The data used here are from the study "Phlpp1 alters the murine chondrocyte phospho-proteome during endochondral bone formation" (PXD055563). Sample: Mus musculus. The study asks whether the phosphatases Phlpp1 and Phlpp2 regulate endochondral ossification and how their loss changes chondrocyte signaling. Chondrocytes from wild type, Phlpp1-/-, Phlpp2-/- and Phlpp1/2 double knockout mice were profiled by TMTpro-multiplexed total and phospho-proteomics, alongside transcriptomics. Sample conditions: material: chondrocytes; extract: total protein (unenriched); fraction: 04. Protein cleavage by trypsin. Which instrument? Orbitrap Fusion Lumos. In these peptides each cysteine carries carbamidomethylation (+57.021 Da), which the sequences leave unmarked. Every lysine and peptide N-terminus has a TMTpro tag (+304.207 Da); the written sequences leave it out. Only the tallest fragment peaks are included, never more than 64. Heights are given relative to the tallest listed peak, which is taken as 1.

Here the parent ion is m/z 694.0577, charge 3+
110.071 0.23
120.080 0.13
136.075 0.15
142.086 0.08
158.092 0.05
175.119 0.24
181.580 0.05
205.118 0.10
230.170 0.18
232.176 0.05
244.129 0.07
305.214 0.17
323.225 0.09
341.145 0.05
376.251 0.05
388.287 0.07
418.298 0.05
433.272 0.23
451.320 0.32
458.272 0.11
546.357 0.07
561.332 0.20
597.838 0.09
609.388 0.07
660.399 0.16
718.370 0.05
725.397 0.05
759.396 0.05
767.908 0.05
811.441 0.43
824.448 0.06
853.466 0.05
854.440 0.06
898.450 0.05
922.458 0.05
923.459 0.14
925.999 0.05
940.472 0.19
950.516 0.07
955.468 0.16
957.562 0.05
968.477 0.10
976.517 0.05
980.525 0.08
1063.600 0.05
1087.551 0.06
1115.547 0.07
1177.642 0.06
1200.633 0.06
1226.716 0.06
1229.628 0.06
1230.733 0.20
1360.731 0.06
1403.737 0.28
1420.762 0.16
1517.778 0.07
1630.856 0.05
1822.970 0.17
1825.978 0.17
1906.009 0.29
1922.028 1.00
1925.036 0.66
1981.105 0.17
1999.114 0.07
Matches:
1. QLNPENIRPGGPAGLSR, probability 0.90
Mods: only the fixed ones; Formula: C83[13C]7H151N27[15N]2O27; Calculated monoisotopic mass: 2079.1510 Da; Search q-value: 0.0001; Precursor neutral mass: 2079.151 Da
Assignments: {"811.441": "y(9)", "1403.737": "y(14)-NH3", "175.119": "y(1)", "433.272": "b(1)", "305.214": "tag ion", "1420.762": "y(14)", "660.399": "b(3)", "597.838": "y(12)(2+)", "546.357": "b(2)", "950.516": "y(10)-NH3", "1517.778": "y(15)-NH3", "1177.642": "y(12)-NH3", "824.448": "y(16)(2+)", "853.466": "b(14)(2+)", "1063.600": "y(11)-NH3", "158.092": "y(1)-NH3", "341.145": "internal-NPE", "759.396": "y(15)-NH3(2+)", "767.908": "y(15)(2+)", "1630.856": "y(16)-NH3"}